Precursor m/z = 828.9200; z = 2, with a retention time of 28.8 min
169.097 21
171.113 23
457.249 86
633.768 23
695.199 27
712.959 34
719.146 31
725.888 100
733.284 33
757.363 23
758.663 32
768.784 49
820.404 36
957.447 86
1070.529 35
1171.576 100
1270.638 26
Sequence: TPSTVTLNNNSAPANR (probable, 90%)
Mods: none | Formula: C67H113N23O26 | Bond coverage: 5 of 15 | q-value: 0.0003 | Protein: Kinase D-interacting substrate of 220 kDa (KIDINS220, Q9ULH0) | Organism: Homo sapiens | Observed mass: 1655.825 Da
Fragment matches:
y4 457.249
y9 957.447
y10 1070.529
y11 1171.576
y12 1270.638
a2 171.113
p-17(2+) 820.404
AP internal 169.097

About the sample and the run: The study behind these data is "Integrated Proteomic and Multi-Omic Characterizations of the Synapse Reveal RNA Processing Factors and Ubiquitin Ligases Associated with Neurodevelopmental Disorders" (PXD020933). The study's record names Homo sapiens and Mus musculus. Recorded for this sample: material: fetal cortex; time: third trimester; extract: postsynaptic density fraction. Peptides were produced with trypsin as the protease. Instrument: Q Exactive (fragmentation by HCD).